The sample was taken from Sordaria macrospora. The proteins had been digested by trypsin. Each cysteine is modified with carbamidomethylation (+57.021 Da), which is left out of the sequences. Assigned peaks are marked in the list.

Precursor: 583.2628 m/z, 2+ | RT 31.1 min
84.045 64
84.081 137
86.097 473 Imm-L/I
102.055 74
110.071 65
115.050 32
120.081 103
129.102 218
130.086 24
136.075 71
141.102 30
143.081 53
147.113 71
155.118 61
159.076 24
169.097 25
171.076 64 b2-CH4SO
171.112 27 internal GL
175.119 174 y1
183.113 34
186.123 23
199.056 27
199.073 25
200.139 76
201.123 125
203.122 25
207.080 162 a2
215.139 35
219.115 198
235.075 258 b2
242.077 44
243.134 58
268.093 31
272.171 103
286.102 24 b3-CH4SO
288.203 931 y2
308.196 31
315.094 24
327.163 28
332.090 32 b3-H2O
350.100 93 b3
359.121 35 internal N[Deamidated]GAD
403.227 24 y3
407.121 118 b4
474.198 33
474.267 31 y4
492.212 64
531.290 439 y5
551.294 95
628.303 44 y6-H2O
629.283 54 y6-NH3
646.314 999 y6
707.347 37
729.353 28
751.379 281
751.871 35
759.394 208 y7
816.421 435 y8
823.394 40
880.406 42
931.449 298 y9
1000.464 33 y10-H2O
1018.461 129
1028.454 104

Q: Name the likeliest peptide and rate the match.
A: M[Oxidation]SDGLN[Deamidated]GADLR
P(correct): 99%